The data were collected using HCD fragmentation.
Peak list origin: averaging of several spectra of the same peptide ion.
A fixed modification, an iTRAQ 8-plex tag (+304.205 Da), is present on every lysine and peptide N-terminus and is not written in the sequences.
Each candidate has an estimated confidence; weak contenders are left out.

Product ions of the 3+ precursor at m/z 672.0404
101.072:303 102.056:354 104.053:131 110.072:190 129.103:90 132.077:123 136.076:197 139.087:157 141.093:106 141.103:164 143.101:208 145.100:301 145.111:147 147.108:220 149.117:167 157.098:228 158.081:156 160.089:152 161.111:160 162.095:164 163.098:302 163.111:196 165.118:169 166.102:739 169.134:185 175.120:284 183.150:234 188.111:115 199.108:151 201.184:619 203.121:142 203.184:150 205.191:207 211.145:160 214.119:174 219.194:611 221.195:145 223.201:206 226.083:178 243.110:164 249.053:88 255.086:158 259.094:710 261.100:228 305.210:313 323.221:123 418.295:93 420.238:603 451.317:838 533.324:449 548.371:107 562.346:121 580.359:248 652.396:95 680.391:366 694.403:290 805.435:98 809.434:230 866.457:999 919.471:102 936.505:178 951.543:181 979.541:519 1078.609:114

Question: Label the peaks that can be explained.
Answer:
451.317	y1+
580.359	y2+
694.403	y3+
936.505	y5+
420.238	b1+
533.324	b2+
680.391	b3+
809.434	b4+
866.457	b5+
979.541	b6+
1078.609	b7+
562.346	y2-H2O+
805.435	y4-NH3+
919.471	y5-NH3+
652.396	a3+
951.543	a6+
101.072	imm(Q)
102.056	imm(E)
305.210	whole tag

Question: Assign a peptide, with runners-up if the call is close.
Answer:
  DLFEGLVNQNEK	99%

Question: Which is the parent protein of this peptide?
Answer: Periplasmic murein peptide-binding protein MppA (mppA, P77348), residues 64 to 75.

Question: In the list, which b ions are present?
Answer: b1, b2, b3, b4, b5, b6 and b7.

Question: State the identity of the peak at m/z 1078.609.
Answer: It is b7+ at m/z 1078.609: the first 7 residues (DLFEGLV), charge 1+.

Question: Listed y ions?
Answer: y1, y2, y3 and y5.